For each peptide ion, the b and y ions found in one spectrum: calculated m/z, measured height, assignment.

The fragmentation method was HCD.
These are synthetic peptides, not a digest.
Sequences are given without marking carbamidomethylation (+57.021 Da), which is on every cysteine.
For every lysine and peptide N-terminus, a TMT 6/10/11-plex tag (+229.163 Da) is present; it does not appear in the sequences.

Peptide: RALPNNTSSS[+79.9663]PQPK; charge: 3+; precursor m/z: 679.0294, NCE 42
peak 237.168 3 y2^2+, peak 285.700 2 b3^2+, peak 376.276 15 y1, peak 386.271 7 b1,
peak 391.248 8 b5^2+, peak 448.269 15 b6^2+, peak 457.308 2 b2, peak 473.328 100 y2,
peak 498.793 8 b7^2+, peak 542.309 6 b8^2+, peak 570.393 7 b3, peak 601.387 3 y3,
peak 698.440 10 y4, peak 781.488 4 b5, peak 895.531 4 b6

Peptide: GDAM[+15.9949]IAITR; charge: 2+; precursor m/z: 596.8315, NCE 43
peak 175.119 100 y1, peak 276.167 11 y2, peak 287.192 9 b1, peak 389.251 8 y3,
peak 402.219 67 b2, peak 460.288 11 y4, peak 473.256 36 b3, peak 573.372 13 y5,
peak 620.291 25 b4, peak 733.375 6 b5, peak 804.412 7 b6, peak 917.496 3 b7

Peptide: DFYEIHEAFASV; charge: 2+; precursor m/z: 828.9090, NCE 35
peak 205.118 3 y2, peak 345.197 5 b1, peak 492.266 5 b2, peak 517.761 69 b6^2+,
peak 582.282 100 b7^2+, peak 617.801 63 b8^2+, peak 655.329 9 b3, peak 691.335 8 b9^2+,
peak 726.854 3 b10^2+, peak 760.362 1 y7, peak 784.371 57 b4, peak 897.456 62 b5,
peak 1034.514 4 b6, peak 1163.557 2 b7

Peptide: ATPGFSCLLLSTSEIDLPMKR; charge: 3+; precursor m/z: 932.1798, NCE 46
peak 175.119 29 y1, peak 301.207 63 b1, peak 380.739 9 y4^2+, peak 402.255 74 b2,
peak 437.281 22 y5^2+, peak 532.377 7 y2, peak 556.329 100 b4, peak 703.398 54 b5,
peak 760.470 34 y4, peak 790.430 45 b6, peak 873.554 81 y5, peak 950.460 58 b7,
peak 988.581 9 y6, peak 1063.544 21 b8, peak 1101.665 8 y7, peak 1176.628 9 b9,
peak 1230.708 6 y8, peak 1317.740 7 y9, peak 1418.787 4 y10, peak 1505.819 9 y11

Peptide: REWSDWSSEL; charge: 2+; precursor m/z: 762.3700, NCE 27
peak 132.102 3 y1, peak 261.145 4 y2, peak 348.177 7 y3, peak 386.271 3 b1,
peak 435.209 3 y4, peak 452.230 79 b5^2+, peak 515.314 6 b2, peak 545.269 12 b6^2+,
peak 588.785 17 b7^2+, peak 621.288 17 y5, peak 632.301 20 b8^2+, peak 696.823 100 b9^2+,
peak 701.393 3 b3, peak 788.425 2 b4, peak 903.452 26 b5, peak 1089.531 3 b6,
peak 1176.564 4 b7, peak 1263.596 2 b8, peak 1392.638 2 b9

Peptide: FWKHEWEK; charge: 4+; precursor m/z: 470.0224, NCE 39
peak 353.216 3 b4^3+, peak 376.276 52 y1, peak 377.239 21 b1, peak 460.792 100 b3^2+,
peak 501.271 1 b7^3+, peak 505.318 53 y2, peak 529.321 26 b4^2+, peak 563.318 15 b2,
peak 593.842 9 b5^2+, peak 691.398 26 y3, peak 820.440 8 y4, peak 920.576 2 b3,
peak 957.499 2 y5

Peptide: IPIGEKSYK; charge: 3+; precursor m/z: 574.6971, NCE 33
peak 343.254 40 b1, peak 376.276 3 y1, peak 492.318 6 y4^2+, peak 539.339 2 y2,
peak 548.860 1 b6^2+, peak 553.391 2 b3, peak 556.839 1 y5^2+, peak 585.350 9 y6^2+,
peak 592.376 1 b7^2+, peak 626.371 2 y3, peak 641.892 3 y7^2+, peak 690.419 100 y8^2+,
peak 739.455 1 b5

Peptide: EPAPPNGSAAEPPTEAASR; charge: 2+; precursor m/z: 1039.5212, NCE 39
peak 175.119 7 y1, peak 262.151 2 y2, peak 333.188 3 y3, peak 359.213 75 b1,
peak 404.225 17 y4, peak 456.266 26 b2, peak 527.303 47 b3, peak 533.268 3 y5,
peak 624.355 3 b4, peak 634.315 1 y6, peak 727.847 4 y15^2+, peak 731.368 5 y7,
peak 776.374 54 y16^2+, peak 828.421 100 y8, peak 835.451 4 b6, peak 860.418 2 y18^2+,
peak 957.464 7 y9, peak 979.505 1 b8, peak 1028.501 7 y10, peak 1050.542 2 b9,
peak 1099.538 6 y11, peak 1121.579 4 b10, peak 1186.570 4 y12, peak 1243.591 8 y13,
peak 1250.621 10 b11, peak 1357.634 4 y14, peak 1454.687 11 y15, peak 1551.740 16 y16,
peak 1622.777 2 y17, peak 1719.830 9 y18

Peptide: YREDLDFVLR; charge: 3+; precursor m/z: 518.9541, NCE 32
peak 175.119 40 y1, peak 275.171 1 b2^2+, peak 288.203 9 y2, peak 339.692 12 b3^2+,
peak 387.271 12 y3, peak 397.206 78 b4^2+, peak 453.748 4 b5^2+, peak 511.261 100 b6^2+,
peak 534.340 60 y4, peak 584.795 36 b7^2+, peak 634.330 25 b8^2+, peak 649.367 30 y5,
peak 678.377 2 b3, peak 690.872 7 b9^2+, peak 762.451 32 y6, peak 793.404 2 b4,
peak 877.478 7 y7, peak 1006.520 3 y8, peak 1021.515 6 b6, peak 1168.584 6 b7,
peak 1267.652 2 b8

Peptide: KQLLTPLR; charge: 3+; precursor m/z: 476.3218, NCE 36
peak 175.119 72 y1, peak 288.203 1 y2, peak 294.218 14 b1^2+, peak 358.247 29 b2^2+,
peak 385.256 12 y3, peak 414.789 42 b3^2+, peak 471.331 48 b4^2+, peak 486.303 12 y4,
peak 521.855 100 b5^2+, peak 570.381 5 b6^2+, peak 587.428 2 b1, peak 599.388 29 y5,
peak 626.923 26 b7^2+, peak 712.472 11 y6, peak 715.487 2 b2, peak 828.571 2 b3,
peak 840.530 16 y7, peak 941.655 3 b4, peak 1042.703 5 b5

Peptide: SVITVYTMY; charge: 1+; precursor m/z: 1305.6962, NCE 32
peak 317.202 17 b1, peak 416.271 41 b2, peak 529.355 51 b3, peak 630.402 100 b4,
peak 729.471 68 b5, peak 892.534 50 b6, peak 993.582 32 b7